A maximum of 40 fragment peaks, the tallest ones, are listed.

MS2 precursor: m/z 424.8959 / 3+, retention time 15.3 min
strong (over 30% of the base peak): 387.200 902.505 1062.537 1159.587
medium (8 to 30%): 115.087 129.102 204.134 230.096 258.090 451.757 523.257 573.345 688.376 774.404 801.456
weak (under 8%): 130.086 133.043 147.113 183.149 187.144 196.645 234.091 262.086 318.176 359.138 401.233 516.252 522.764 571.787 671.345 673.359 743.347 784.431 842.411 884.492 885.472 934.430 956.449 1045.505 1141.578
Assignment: IPC[+57.0215]TIDRVNGK
Estimated probability: 99%
Matched intensity: 91%
Backbone bonds with an ion: 9 of 10
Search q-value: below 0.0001
Source protein: PCI domain-containing protein (SMACR_06143, A0A8S8ZEF2)
Residues: 438-448
Fragment matches: {"y1": 147.113, "y2": 204.134, "y3": 318.176, "y5": 573.345, "y6": 688.376, "y7": 801.456, "y7^2": 401.233, "y8": 902.505, "y8^2": 451.757, "y9": 1062.537, "y10": 1159.587, "y10^3": 387.200, "y1-H2O": 129.102, "y1-NH3": 130.086, "y6-NH3": 671.345, "y7-NH3": 784.431, "y8-H2O": 884.492, "y8-NH3": 885.472, "y9-NH3": 1045.505, "y9-H2O^2": 522.764, "y9-NH3^2": 523.257, "y10-H2O": 1141.578, "y10-NH3^2": 571.787, "a2": 183.149, "internal-PC[+57.0215]-CO": 230.096, "internal-C[+57.0215]T-CO": 234.091, "internal-PC[+57.0215]": 258.090, "internal-C[+57.0215]T": 262.086, "internal-PC[+57.0215]T": 359.138, "internal-PC[+57.0215]TIDR": 743.347, "imm(C(cam))": 133.043}

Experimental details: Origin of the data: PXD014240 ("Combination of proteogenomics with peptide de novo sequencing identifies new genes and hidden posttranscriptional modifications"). The sample derives from Sordaria macrospora. Conditions of this sample: strain: R19027 (wild type); genotype: wild type; genome: PRJNA391581; material: mycelium; time: 7 days; medium: BMM liquid medium; method: trypsin digestion, pH 8. The proteins had been digested by trypsin.